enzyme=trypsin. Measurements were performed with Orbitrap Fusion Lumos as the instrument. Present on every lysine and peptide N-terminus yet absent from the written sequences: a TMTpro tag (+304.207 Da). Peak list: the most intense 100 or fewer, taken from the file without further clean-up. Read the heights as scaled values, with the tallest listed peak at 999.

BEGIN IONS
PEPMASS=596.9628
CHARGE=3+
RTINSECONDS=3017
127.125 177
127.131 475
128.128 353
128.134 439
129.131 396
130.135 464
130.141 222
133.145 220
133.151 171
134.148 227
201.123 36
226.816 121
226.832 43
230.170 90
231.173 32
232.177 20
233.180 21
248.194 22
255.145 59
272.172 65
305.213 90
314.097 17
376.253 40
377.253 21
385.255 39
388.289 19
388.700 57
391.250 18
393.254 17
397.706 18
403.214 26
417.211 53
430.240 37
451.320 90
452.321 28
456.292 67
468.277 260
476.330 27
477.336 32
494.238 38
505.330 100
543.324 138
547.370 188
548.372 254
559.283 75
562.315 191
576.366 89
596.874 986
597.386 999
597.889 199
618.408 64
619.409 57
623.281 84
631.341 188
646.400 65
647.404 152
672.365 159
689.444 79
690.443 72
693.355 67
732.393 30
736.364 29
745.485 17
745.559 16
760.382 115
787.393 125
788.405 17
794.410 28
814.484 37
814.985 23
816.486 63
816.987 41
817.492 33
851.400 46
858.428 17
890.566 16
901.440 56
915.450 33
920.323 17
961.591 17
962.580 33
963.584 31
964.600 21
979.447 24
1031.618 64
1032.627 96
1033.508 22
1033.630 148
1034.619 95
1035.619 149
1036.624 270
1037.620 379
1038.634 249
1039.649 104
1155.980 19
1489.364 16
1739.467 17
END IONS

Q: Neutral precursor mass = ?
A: A neutral mass of 1787.867 Da follows from (m/z − 1.00728) × 3.

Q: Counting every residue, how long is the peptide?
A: The peptide has 12 residues.

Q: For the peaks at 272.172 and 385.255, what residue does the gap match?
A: The residue mass of leucine or isoleucine (L/I) is 113.084, which matches the gap of 113.083.

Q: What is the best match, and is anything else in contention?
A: YYEQNDESALPR
Est. probability: 0.99
Could also be: none

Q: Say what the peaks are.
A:
- 272.172: y2
- 385.255: y3
- 456.292: y4
- 543.324: y5
- 672.365: y6
- 787.393: y7
- 901.440: y8
- 468.277: b1
- 631.341: b2
- 760.382: b3
- 255.145: y2-NH3
- 732.393: a3
- 305.213: tag ion
- 127.125: reporter ion
- 127.131: reporter ion
- 128.128: reporter ion
- 128.134: reporter ion
- 129.131: reporter ion
- 130.135: reporter ion
- 130.141: reporter ion
- 133.145: reporter ion
- 133.151: reporter ion
- 134.148: reporter ion

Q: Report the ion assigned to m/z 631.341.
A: The peak at m/z 631.341 is assigned to b2, which represents the first 2 residues (YY), charge 1+.

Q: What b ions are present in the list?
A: b1, b2 and b3.